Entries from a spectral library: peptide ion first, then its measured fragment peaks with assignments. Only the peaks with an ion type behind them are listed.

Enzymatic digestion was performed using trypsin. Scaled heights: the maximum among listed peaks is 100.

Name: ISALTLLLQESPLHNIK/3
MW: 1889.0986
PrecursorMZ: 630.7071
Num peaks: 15
110.0712 37 H immonium
201.1237 69 b2
254.1501 60 b3-18
260.1971 12 y2
272.1615 17 b3
286.1764 19 int(ALT)
374.2412 16 y3
486.2874 17 b5
511.2984 26 y4
721.4366 58 y6
808.4665 72 y7
937.5078 65 y8
1048.5430 24 y9-17
1065.5602 69 y9
1178.6542 100 y10
Chance of being right: 0.99

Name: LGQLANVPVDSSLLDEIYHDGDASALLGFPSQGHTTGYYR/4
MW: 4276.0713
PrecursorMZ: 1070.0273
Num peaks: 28
101.0706 9 Q immonium
120.0807 9 F immonium
197.1286 7 int(VP)
299.1720 35 b3
312.1556 9 int(PVD)
412.2579 7 b4
483.2913 7 b5
580.3099 18 b6-17
679.3797 19 b7-17
696.4072 23 b7
760.3636 10 y6
954.4484 15 y8
1049.5128 9 y20(2+)
1169.5430 8 y10
1266.5865 78 y11
1413.6583 24 y12
1470.6803 46 y13
1583.7572 11 y14
2350.0898 14 y22
2513.1387 20 y23
2626.2454 7 y24
2755.2839 10 y25
2870.3049 17 y26
2983.3940 16 y27
3270.5422 8 y30
3385.5608 19 y31
3563.6719 14 y33-18
3581.6838 100 y33
Chance of being right: 0.99

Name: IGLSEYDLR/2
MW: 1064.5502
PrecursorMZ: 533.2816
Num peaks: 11
136.0744 17 Y immonium
171.1107 24 b2
175.1176 17 y1
258.1463 4 int(GLS)
288.2031 44 y2
403.2340 5 y3
566.2925 14 y4
695.3359 22 y5
782.3685 81 y6
895.4531 22 y7
952.4749 100 y8
Chance of being right: 0.99